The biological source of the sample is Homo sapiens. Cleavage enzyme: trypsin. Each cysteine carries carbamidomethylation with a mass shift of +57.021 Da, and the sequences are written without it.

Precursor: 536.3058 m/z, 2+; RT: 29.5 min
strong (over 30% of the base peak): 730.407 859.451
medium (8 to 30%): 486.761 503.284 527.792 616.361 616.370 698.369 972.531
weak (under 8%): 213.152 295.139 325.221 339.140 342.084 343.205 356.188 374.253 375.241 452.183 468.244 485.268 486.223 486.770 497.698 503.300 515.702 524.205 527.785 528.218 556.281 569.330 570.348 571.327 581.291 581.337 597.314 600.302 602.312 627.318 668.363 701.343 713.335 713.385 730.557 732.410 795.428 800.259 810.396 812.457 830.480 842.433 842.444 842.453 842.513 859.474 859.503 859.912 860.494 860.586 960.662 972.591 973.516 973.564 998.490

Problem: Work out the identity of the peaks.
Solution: y4-H2O = 485.268, y8 2+ = 486.770, y4 = 503.284, precursor-NH3 2+ = 527.792, b5 = 569.330, y5 = 616.370, b6 = 698.369, y6-NH3 = 713.385, y6 = 730.407, y7-NH3 = 842.433, y7 = 859.451, y8 = 972.531

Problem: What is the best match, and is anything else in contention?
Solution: VLENIELNK, 99%

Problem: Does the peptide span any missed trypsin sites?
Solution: No missed cleavages.